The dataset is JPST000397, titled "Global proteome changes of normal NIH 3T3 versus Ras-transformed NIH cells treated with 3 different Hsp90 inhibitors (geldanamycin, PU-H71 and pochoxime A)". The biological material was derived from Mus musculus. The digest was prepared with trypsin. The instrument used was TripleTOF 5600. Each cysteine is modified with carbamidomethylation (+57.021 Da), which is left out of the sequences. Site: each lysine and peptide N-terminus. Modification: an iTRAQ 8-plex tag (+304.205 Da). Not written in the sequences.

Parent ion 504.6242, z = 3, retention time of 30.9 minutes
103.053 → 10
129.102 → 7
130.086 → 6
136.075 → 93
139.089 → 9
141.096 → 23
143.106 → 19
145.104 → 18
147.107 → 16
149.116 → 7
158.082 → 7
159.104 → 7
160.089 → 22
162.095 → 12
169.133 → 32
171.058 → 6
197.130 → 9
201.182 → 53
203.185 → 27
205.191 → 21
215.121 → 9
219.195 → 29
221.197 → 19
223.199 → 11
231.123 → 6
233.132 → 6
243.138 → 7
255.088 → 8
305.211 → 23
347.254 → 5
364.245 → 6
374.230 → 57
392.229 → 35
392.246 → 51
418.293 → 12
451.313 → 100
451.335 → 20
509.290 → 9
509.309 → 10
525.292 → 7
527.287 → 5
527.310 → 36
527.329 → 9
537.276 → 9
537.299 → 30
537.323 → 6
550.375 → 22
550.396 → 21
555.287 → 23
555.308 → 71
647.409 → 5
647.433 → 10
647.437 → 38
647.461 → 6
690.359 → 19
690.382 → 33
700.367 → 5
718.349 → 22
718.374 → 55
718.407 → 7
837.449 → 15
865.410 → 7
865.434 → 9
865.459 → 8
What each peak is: y1 451.31, Imm-Y 136.08, b2 555.31, b3 718.37, b1 392.25, y3 647.44, a2 527.31, a3 690.38, internal PV-CO 169.13, b2-H2O 537.30, tag ion 305.21, y2 550.40, a4 837.45, internal PV 197.13, b4 865.43, a1 364.25, b3-H2O 700.37
Peptide matches:
#1 SYYFPVK (99%)
Modified residues: only the fixed ones
Elemental formula: C60[13C]14H110N14[15N]2O17
Calculated monoisotopic mass: 1510.8645 Da
Neutral mass: 1510.851 Da